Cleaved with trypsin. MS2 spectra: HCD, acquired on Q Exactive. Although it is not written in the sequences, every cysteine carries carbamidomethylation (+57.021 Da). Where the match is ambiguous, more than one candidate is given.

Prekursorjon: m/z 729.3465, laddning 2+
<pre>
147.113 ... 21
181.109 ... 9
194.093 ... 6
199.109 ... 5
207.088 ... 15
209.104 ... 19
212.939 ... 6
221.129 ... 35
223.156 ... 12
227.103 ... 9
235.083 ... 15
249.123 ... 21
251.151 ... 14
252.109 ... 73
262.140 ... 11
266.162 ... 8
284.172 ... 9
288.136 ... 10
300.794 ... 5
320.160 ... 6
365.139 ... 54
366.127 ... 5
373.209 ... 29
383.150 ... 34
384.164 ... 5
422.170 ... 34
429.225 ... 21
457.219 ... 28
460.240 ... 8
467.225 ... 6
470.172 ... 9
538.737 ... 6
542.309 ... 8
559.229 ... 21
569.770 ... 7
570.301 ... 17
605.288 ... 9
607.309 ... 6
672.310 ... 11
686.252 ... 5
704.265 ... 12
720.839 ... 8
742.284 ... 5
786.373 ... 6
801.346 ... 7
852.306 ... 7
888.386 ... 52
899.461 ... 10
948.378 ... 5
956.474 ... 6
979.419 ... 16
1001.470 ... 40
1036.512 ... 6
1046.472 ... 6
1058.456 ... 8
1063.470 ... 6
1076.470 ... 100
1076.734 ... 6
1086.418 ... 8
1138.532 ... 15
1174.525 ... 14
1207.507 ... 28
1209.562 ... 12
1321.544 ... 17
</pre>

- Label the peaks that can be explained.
  147.11 → y1
262.14 → y2
422.17 → y3
559.23 → y4
672.31 → y5
801.35 → y6
888.39 → y7
1001.47 → y8
1138.53 → y9
569.77 → y9++
1209.56 → y10
605.29 → y10++
249.12 → b2
320.16 → b3
457.22 → b4
570.30 → b5
786.37 → b7
899.46 → b8
1036.51 → b9
221.13 → a2
429.23 → a4
542.31 → a5
720.84 → p-NH3++
467.23 → HLSE internal

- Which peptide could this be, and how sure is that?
  TFAHLSELHCDK 99%

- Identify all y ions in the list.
  y1, y2, y3, y4, y5, y6, y7, y8, y9 and y10.